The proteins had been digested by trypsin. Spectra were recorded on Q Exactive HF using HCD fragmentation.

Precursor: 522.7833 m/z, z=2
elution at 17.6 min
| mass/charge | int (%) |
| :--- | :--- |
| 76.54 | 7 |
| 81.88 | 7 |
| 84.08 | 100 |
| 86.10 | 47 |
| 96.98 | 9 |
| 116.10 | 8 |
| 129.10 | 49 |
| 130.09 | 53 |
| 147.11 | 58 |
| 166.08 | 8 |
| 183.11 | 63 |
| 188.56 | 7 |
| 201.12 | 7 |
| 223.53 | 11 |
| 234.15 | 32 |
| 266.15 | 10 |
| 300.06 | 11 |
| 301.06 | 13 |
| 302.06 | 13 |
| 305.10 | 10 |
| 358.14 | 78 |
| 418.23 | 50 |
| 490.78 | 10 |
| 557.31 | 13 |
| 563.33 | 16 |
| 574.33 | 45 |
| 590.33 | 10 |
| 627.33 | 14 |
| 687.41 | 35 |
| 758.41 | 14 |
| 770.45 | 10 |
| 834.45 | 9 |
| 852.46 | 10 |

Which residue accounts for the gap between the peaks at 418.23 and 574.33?
The residue matching the gap of 156.10 is arginine (R), residue mass 156.10.

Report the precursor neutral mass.
With 1.00728 as the proton mass, (m/z − 1.00728) × 2 = 1043.552 Da.

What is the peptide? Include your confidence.
[Gln->pyro-Glu]-QVM[Oxidation]IRPSSK (confidence 90%)

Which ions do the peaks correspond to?
84.08 imm(K-NH3), 358.14 b3, 183.11 a2, 147.11 y1, 130.09 y1-NH3, 418.23 y4, 129.10 y1-H2O, 86.10 imm(L/I), 574.33 y5, 687.41 y6, 234.15 y2, 563.33 b5-CH4SO, 627.33 b5, 557.31 y5-NH3, 490.78 parent-CH4SO++, 770.45 y7-CH4SO, 834.45 y7

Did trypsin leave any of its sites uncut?
No, none.